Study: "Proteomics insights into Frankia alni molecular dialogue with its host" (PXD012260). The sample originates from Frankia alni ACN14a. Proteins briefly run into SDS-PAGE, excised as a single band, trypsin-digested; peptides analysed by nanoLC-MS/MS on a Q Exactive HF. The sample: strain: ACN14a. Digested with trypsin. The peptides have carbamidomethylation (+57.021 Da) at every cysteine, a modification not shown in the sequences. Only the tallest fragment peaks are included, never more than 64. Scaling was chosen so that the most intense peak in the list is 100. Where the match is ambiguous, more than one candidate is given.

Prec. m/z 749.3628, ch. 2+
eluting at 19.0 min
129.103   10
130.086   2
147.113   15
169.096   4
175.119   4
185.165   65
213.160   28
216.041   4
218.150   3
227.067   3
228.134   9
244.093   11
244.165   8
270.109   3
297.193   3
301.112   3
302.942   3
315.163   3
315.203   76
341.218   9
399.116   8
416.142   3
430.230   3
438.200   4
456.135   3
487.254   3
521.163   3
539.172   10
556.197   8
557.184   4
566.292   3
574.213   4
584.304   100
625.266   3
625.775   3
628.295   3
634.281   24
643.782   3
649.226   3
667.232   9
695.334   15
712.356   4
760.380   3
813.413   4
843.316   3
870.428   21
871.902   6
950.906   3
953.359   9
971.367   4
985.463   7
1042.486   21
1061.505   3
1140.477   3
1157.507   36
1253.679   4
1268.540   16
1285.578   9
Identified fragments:
147.11 y1
218.15 y2
315.20 y3
430.23 y4
487.25 y5
584.30 y6
712.36 y7
813.41 y8
870.43 y9
985.46 y10
1042.49 y11
1157.51 y12
1285.58 y13
213.16 b2
341.22 b3
628.30 b6
129.10 y1-H2O
130.09 y1-NH3
297.19 y3-H2O
566.29 y6-H2O
695.33 y7-NH3
1140.48 y12-NH3
1268.54 y13-NH3
634.28 y13-H2O++
185.17 a2
169.10 int PA
228.13 int VQ
244.09 int QD
270.11 int PGD
416.14 int QDGD
438.20 int PGDPA
Ranked matches:
* LVQDGDGTQPGDPAK	0.99
Mods: none | Molecular formula: C62H100N18O25 | Theoretical neutral mass: 1496.7107 Da | Precursor error: +0.2 ppm | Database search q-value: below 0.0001 | Protein match: 3-ketoacyl-acyl carrier protein oxidoreductase (Partial match) (FRAAL3642, Q0RJM7) | Taxon: Frankia alni | Order not shown by the fragments: L1-V2